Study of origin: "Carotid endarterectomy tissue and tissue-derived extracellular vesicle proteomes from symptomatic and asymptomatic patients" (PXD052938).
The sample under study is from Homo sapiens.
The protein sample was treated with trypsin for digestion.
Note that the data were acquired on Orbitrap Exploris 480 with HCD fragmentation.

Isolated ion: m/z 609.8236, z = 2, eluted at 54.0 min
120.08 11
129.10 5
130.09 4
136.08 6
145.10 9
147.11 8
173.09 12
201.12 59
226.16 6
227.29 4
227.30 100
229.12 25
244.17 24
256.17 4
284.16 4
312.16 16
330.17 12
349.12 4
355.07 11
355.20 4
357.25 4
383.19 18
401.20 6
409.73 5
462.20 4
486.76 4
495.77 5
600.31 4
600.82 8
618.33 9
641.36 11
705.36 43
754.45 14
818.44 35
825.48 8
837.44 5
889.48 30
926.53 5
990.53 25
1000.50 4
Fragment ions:
- 147.11: y1
- 244.17: y2
- 357.25: y3
- 618.33: y5
- 705.36: y6
- 818.44: y7
- 409.73: y7 2+
- 889.48: y8
- 990.53: y9
- 495.77: y9 2+
- 229.12: b2
- 330.17: b3
- 401.20: b4
- 129.10: y1-H2O
- 130.09: y1-NH3
- 226.16: y2-H2O
- 641.36: y6-CH4SO
- 754.45: y7-CH4SO
- 825.48: y8-CH4SO
- 926.53: y9-CH4SO
- 486.76: y9-H2O 2+
- 312.16: b3-H2O
- 383.19: b4-H2O
- 201.12: a2
- 600.82: precursor-H2O 2+
- 145.10: internal-TA-CO
- 173.09: internal-TA
- 349.12: internal-SNM[Oxidation]
- 462.20: internal-LSNM[Oxidation]
Proposed sequence: DLTALSNM[Oxidation]LPK
Confidence: 99%
Competing matches: none found
Calculated mass: 1217.6326 Da | Precursor mass error: +0.1 ppm | Explained intensity: 73% | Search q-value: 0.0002 | Taxon: Homo sapiens | Measured neutral mass: 1217.633 Da | Stretches of unproven order: D1-L2, N7-M8